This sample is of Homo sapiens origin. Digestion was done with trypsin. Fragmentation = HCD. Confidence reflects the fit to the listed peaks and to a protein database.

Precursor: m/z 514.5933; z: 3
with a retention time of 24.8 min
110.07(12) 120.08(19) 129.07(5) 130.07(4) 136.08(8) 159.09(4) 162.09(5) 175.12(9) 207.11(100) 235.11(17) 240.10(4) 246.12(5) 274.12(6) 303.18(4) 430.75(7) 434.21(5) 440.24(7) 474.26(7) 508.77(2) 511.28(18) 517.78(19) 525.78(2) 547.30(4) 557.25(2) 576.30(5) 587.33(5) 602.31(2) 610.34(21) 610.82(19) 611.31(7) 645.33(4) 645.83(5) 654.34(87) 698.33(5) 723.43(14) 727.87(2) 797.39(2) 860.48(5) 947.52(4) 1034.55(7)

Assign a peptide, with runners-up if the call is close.
SFSWSSHLVAHQR (0.99)

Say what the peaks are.
110.07,imm(H)
120.08,imm(F)
159.09,imm(W)
175.12,y1
207.11,a2
235.11,b2
246.12,int(SW-CO)
274.12,int(SW)
303.18,y2
430.75,y7++
440.24,y3
474.26,y8++
508.77,y9-H2O++
511.28,y4
517.78,y9++
602.31,y10-NH3++
610.34,y5
610.82,y10++
645.33,y11-H2O++
645.83,y11-NH3++
654.34,y11++
723.43,y6
727.87,y12++
860.48,y7
947.52,y8
1034.55,y9

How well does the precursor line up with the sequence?
The expected m/z is 514.5918, making the error +3.0 ppm.